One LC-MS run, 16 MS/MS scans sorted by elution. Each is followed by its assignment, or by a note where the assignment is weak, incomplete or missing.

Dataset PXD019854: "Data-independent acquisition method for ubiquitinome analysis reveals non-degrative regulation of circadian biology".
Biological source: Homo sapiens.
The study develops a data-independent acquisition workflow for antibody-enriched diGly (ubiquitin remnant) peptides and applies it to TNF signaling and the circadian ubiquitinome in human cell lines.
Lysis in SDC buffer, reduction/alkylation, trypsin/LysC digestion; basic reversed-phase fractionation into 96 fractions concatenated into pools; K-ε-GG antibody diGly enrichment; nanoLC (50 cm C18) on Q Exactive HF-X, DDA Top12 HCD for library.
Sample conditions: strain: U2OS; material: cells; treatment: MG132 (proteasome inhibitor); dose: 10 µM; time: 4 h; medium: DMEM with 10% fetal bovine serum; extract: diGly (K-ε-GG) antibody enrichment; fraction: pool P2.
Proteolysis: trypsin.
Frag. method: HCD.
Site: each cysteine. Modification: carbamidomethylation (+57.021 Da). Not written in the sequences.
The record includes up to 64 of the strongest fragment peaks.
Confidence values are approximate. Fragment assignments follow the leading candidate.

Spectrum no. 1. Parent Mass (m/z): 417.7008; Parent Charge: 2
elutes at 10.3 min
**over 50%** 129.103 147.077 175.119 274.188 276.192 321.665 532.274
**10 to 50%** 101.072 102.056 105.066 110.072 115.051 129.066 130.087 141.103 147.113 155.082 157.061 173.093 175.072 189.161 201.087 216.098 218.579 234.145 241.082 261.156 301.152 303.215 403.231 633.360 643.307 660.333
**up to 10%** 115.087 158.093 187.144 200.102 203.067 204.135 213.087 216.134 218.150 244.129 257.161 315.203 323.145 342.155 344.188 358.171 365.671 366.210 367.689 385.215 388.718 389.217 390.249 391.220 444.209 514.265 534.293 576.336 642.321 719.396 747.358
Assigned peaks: 101.072 -> imm. Q, 102.056 -> imm. E, 147.077 -> a2+, 157.061 -> b2-H2O+, 158.093 -> y1-NH3+, 175.072 -> b2+, 175.119 -> y1+, 216.098 -> internal SQ, 257.161 -> y2-NH3+, 274.188 -> y2+, 321.665 -> y5-H2O++, 365.671 -> y6-NH3++, 403.231 -> y3+, 514.265 -> y4-H2O+, 532.274 -> y4+, 642.321 -> y5-H2O+, 643.307 -> y5-NH3+, 660.333 -> y5+, 747.358 -> y6+
Shortlist:
- SSQEEVR	very strong
Error: -1.0 ppm
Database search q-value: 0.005
Species: Homo sapiens
Order not fixed by the main ion series: none

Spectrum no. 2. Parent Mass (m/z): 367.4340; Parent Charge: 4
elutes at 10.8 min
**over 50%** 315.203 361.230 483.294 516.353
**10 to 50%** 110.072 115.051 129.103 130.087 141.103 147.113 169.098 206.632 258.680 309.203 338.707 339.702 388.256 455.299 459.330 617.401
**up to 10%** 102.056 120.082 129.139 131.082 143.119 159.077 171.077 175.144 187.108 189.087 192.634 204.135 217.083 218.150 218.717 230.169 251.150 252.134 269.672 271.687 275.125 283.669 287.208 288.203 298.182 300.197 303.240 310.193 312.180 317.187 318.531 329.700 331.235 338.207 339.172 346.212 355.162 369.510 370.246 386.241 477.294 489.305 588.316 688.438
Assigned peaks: -
Shortlist: unassigned

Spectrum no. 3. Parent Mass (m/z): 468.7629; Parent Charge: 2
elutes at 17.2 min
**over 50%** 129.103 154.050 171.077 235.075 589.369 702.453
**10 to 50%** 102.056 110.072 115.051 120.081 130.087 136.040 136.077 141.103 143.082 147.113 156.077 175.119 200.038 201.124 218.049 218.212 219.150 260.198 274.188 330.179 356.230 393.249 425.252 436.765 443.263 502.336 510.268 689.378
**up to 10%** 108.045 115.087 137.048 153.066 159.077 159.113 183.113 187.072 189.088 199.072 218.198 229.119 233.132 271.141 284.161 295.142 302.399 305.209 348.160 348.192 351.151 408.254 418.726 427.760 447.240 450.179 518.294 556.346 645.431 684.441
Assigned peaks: 129.103 -> y1-H2O+, 130.087 -> y1-NH3+, 147.113 -> y1+, 171.077 -> b2-CH4SO+, 235.075 -> b2+, 260.198 -> y2+, 284.161 -> b3-CH4SO+, 348.160 -> b3+, 393.249 -> y6-CH4SO++, 425.252 -> y6++, 436.765 -> prec-CH4SO++, 443.263 -> internal LSK[+114.0429], 502.336 -> y3+, 556.346 -> internal LSK[+114.0429]L, 589.369 -> y4+, 684.441 -> y5-H2O+, 702.453 -> y5+
Shortlist:
- SM[+15.9949]LSK[+114.0429]LK	strong
- SM[+15.9949]ISK[+114.0429]LK	very weak
Error: +0.3 ppm
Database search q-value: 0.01
Order not fixed by the main ion series: none

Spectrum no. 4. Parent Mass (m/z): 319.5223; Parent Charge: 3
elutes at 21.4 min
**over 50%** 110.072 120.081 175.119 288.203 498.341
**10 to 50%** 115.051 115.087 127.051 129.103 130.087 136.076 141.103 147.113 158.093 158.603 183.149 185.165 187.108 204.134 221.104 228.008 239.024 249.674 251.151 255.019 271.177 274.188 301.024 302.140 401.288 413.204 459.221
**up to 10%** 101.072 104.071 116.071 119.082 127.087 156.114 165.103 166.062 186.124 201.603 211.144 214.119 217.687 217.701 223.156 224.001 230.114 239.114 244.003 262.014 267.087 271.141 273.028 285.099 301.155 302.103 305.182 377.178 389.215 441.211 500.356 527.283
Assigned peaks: 127.051 -> b2-H2O+, 158.093 -> y1-NH3+, 175.119 -> y1+, 249.674 -> y4++, 271.177 -> y2-NH3+, 288.203 -> y2+, 401.288 -> y3+, 441.211 -> b5-H2O+, 459.221 -> b5+, 498.341 -> y4+
Shortlist:
- GSNSLPLLR	very weak
- TK[+114.0429]DPIIR	very weak
- TK[+114.0429]DPLLR	very weak

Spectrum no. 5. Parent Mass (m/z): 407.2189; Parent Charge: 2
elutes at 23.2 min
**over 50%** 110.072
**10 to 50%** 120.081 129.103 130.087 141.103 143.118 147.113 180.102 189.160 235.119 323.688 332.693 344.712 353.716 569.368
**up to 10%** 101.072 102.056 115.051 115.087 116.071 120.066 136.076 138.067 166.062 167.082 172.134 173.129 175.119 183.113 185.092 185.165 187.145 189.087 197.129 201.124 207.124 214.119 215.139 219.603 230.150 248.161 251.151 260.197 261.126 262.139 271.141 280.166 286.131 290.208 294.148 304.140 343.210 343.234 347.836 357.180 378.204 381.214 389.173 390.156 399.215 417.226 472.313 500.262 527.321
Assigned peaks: -
Shortlist: no confident match

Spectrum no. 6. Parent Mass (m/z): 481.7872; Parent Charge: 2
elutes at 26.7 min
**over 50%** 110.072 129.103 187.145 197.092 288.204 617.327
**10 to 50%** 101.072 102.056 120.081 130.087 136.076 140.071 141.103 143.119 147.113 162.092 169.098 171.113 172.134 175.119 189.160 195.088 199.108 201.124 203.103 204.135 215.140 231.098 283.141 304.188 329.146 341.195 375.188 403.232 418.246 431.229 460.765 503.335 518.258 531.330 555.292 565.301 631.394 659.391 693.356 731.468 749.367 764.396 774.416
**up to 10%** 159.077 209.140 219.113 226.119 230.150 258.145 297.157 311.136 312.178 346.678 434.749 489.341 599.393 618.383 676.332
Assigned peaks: -
Shortlist: unidentified

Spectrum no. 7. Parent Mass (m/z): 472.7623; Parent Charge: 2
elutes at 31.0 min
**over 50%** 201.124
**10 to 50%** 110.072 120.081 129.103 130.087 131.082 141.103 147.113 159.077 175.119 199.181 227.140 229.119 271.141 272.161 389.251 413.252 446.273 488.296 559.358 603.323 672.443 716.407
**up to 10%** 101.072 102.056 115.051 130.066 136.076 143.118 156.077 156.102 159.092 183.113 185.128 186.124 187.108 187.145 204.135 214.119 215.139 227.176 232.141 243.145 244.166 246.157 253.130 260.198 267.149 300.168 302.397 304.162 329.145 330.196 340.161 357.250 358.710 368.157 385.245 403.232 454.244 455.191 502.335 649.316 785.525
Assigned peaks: 175.119 -> y1+, 201.124 -> a2+, 229.119 -> b2+, 246.157 -> y2+, 358.710 -> y5++, 488.296 -> y3+, 603.323 -> y4+, 716.407 -> y5+
Shortlist:
- DILDK[+114.0429]AR	moderate
- DLLDK[+114.0429]AR	very weak

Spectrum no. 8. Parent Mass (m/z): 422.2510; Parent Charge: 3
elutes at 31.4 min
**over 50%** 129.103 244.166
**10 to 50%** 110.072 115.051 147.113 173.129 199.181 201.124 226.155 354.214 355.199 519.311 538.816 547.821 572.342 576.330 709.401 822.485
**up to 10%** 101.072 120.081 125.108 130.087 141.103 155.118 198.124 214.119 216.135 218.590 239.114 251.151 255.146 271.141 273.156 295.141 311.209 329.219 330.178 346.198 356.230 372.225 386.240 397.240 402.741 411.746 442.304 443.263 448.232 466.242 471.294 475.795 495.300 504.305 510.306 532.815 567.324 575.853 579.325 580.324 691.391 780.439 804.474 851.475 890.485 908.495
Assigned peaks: 346.198 -> y6-H2O++, 356.230 -> b2+, 402.741 -> y7-H2O++, 411.746 -> y7++, 443.263 -> b3+, 691.391 -> y6-H2O+, 709.401 -> y6+, 804.474 -> y7-H2O+, 822.485 -> y7+
Shortlist:
- K[+114.0429]ISLKYTAAR	very weak
Looks chimeric with: ILSKLHTVQPK, 3+, precursor 421.93. Ions: 147.113 -> y1+, 244.166 -> y2+, 372.225 -> y3+, 442.304 -> b4+, 471.294 -> y4+, 572.342 -> y5+

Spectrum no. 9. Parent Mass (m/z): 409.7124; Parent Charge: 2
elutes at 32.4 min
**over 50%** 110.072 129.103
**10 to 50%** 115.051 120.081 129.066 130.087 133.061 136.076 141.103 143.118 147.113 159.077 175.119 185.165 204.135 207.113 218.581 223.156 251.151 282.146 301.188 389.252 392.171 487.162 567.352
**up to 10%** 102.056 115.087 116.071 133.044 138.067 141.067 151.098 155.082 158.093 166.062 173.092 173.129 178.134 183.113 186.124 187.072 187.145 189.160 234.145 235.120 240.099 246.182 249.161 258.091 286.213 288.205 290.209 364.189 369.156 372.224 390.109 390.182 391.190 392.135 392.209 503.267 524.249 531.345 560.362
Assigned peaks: -
Shortlist: no reliable match

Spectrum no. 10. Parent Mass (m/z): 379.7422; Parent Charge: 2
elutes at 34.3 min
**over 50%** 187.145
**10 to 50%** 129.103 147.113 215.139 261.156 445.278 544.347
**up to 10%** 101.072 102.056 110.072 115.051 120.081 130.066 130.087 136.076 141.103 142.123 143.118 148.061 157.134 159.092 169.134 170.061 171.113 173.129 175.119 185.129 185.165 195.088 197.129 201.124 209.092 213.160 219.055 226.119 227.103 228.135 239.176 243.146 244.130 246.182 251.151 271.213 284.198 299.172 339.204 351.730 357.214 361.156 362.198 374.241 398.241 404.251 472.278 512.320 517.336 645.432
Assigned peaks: 129.103 -> y1-H2O+, 130.087 -> y1-NH3+, 143.118 -> internal VA-CO, 147.113 -> y1+, 157.134 -> internal AI-CO, 171.113 -> internal VA, 185.129 -> internal AI, 185.165 -> internal IV-CO, 187.145 -> a2+, 197.129 -> b2-H2O+, 213.160 -> internal IV, 215.139 -> b2+, 228.135 -> internal IN, 243.146 -> y2-H2O+, 244.130 -> y2-NH3+, 261.156 -> y2+, 284.198 -> internal IVA, 299.172 -> internal AIN, 357.214 -> y3-NH3+, 374.241 -> y3+, 398.241 -> internal VAIN, 445.278 -> y4+, 544.347 -> y5+
Shortlist:
- TIVAINK	strong
Error: +0.1 ppm
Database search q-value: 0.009
Species: Homo sapiens
Order not fixed by the main ion series: T1-I2

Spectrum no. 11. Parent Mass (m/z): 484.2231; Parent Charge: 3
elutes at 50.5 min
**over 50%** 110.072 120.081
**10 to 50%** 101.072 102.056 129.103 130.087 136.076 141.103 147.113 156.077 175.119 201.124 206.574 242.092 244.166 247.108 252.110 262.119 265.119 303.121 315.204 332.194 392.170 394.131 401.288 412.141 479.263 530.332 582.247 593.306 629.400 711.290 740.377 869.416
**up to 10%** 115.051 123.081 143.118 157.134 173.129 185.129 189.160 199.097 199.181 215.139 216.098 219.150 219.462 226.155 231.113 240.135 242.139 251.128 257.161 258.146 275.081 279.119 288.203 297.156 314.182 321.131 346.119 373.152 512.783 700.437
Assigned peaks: -
Shortlist: not identified

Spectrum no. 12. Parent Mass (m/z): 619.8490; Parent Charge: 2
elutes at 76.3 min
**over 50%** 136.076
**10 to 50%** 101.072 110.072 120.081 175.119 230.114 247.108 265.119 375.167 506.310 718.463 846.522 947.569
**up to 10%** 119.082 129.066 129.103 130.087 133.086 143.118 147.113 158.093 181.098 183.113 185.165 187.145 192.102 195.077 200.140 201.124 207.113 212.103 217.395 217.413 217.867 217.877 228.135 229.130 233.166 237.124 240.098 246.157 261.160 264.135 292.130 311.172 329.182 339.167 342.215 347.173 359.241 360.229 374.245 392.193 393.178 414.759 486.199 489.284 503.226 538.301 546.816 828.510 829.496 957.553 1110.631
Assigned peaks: 101.072 -> a2+, 120.081 -> imm. F, 129.066 -> b2+, 136.076 -> imm. Y, 158.093 -> y1-NH3+, 175.119 -> y1+, 200.140 -> internal QV-CO, 212.103 -> internal TQ-H2O, 228.135 -> internal QV, 229.130 -> y2-NH3+, 230.114 -> internal TQ, 233.166 -> internal IF-CO, 237.124 -> internal YT-CO, 246.157 -> y2+, 247.108 -> internal YT-H2O, 261.160 -> internal IF, 264.135 -> a3+, 265.119 -> internal YT, 292.130 -> b3+, 311.172 -> internal TQV-H2O, 329.182 -> internal TQV, 342.215 -> y3-NH3+, 359.241 -> y3+, 360.229 -> internal VIF, 374.245 -> internal IFL, 375.167 -> b4-H2O+, 393.178 -> b4+, 489.284 -> y4-NH3+, 503.226 -> b5-H2O+, 506.310 -> y4+, 546.816 -> y9-H2O++, 718.463 -> y6+, 829.496 -> y7-NH3+, 846.522 -> y7+, 947.569 -> y8+, 1110.631 -> y9+
Shortlist:
- GAYTQVIFLAR	very strong
Error: +1.2 ppm
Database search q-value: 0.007
Species: Homo sapiens
Order not fixed by the main ion series: G1-A2, V6-I7

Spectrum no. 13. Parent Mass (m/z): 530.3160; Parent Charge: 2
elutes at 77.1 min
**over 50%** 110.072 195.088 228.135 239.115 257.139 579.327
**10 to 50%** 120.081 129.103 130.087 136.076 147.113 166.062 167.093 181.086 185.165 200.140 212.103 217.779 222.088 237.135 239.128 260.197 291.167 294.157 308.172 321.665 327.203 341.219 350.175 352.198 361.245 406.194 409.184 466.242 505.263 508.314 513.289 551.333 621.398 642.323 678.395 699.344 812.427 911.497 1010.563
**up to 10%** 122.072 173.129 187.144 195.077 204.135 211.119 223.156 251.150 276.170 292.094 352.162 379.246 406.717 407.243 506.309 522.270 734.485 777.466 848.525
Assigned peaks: 120.081 -> imm. F, 129.103 -> y1-H2O+, 130.087 -> y1-NH3+, 147.113 -> y1+, 195.077 -> b2-NH3+, 212.103 -> b2+, 260.197 -> y2+, 361.245 -> y3+, 508.314 -> y4+, 621.398 -> y5+, 734.485 -> y6+, 848.525 -> y7+
Shortlist:
- NPNLLFTLK	strong
Error: +4.7 ppm
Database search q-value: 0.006
Species: Homo sapiens
Order not fixed by the main ion series: N1-P2

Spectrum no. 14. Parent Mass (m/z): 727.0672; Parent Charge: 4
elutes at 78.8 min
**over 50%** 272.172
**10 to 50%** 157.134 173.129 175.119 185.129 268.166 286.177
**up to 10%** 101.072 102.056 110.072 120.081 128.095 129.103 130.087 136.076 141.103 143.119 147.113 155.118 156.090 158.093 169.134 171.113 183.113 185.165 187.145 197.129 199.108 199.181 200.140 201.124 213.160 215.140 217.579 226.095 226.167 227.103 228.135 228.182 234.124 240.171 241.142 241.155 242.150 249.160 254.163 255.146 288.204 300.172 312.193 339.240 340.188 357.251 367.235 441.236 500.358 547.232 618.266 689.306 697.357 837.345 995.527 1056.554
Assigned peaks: -
Shortlist: no reliable match

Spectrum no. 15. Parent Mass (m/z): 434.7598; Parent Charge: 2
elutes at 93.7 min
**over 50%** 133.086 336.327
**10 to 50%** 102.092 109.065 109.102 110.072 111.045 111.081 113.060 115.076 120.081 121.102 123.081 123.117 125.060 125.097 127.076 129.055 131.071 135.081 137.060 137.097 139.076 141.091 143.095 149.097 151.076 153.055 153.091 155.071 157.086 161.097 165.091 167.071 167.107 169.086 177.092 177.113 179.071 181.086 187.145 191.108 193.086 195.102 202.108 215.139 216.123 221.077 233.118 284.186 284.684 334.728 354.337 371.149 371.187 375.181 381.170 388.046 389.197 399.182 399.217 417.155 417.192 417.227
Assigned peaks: -
Shortlist: none found

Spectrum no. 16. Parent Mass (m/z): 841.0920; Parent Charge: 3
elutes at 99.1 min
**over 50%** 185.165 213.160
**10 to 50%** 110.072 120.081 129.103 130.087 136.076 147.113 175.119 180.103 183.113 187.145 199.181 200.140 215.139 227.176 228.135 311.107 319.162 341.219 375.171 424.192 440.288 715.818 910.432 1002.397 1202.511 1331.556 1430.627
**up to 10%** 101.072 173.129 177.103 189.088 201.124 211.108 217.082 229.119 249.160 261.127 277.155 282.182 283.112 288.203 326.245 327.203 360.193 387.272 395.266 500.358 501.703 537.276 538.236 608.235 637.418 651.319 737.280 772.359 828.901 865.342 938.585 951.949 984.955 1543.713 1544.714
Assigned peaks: -
Shortlist: unidentified